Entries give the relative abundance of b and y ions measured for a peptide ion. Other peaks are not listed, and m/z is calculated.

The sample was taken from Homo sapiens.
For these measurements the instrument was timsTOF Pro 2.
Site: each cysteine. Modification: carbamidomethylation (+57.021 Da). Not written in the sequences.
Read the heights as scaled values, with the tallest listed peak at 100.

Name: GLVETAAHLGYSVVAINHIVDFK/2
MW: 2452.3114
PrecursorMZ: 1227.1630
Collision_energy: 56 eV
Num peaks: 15
409.208 24 y3
508.277 100 y4
571.309 52 b6
621.361 54 y5
642.346 62 b7
779.405 12 b8
892.489 83 b9
949.510 22 b10
1155.652 21 y10
1254.720 26 y11
1468.779 16 b15
1504.816 84 y13
1561.837 28 y14
1581.864 14 b16
1674.921 12 y15

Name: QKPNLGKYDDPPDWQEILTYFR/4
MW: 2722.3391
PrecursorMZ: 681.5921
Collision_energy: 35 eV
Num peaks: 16
322.187 29 y2
485.251 80 y3
522.777 32 b9 2+
580.291 48 b10 2+
586.298 56 y4
677.344 80 b12 2+
699.382 100 y5
734.857 79 b13 2+
812.466 16 y6
941.509 32 y7
956.447 77 b16 2+
1044.547 52 b9
1128.552 13 y18 2+
1159.574 41 b10
1201.587 38 b20 2+
1256.627 41 b11

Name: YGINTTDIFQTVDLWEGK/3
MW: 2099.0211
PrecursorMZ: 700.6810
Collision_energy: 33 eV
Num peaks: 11
333.177 17 y3
448.219 24 b4
519.256 47 y4
632.340 78 y5
747.367 58 y6
765.341 37 b7
846.436 100 y7
878.425 41 b8
947.483 39 y8
1025.494 36 b9
1075.542 17 y9

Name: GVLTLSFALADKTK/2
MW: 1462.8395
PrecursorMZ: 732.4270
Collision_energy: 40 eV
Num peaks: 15
270.181 58 b3
371.229 26 b4
376.255 77 y3
484.313 27 b5
491.282 32 y4
562.320 100 y5
571.345 63 b6
675.404 10 y6
746.441 25 y7
789.451 56 b8
893.509 80 y8
980.541 44 y9
1093.625 23 y10
1194.673 43 y11
1307.757 34 y12

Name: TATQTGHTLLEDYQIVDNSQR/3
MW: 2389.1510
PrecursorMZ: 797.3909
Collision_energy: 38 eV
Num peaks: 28
359.678 39 y6 2+
390.210 28 y3
456.233 34 b9 2+
480.249 4 y8 2+
503.246 5 b5
504.252 34 y4
512.775 12 b10 2+
560.267 30 b6
619.279 56 y5
619.294 16 y10 2+
634.810 41 b12 2+
716.341 5 b13 2+
718.348 100 y6
780.370 26 b14 2+
796.899 5 y13 2+
798.374 23 b8
831.432 34 y7
911.458 21 b9
959.490 33 y8
1024.542 10 b10
1059.016 5 y18 2+
1109.540 16 y19 2+
1153.585 22 b11
1237.581 19 y10
1268.612 11 b12
1366.623 4 y11
1431.675 17 b13
1559.734 20 b14

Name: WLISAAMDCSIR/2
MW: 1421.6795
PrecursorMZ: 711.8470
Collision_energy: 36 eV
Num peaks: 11
300.171 49 b2
413.255 37 b3
500.287 56 b4
535.266 100 y4
642.361 45 b6
781.333 64 y6
852.370 31 y7
923.407 41 y8
1010.439 78 y9
1123.523 14 y10
1236.608 35 y11

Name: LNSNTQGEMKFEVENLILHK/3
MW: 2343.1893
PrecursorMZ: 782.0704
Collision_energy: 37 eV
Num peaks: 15
284.172 59 y2
369.237 100 y6 2+
397.256 32 y3
510.340 48 y4
623.424 11 y5
685.396 60 y11 2+
737.467 47 y6
750.916 80 y12 2+
804.372 49 b14 2+
843.948 71 y14 2+
958.501 71 y16 2+
965.578 38 y8
1059.038 26 y18 2+
1094.620 30 y9
1241.689 26 y10

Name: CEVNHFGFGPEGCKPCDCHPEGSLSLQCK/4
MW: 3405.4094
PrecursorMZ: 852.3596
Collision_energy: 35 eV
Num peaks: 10
307.143 19 y2
559.779 71 y10 2+
628.309 16 y11 2+
708.324 37 y12 2+
746.293 71 b13 2+
787.319 50 b6
894.379 74 y15 2+
996.395 52 b17 2+
1118.551 18 y10
1144.940 100 b19 2+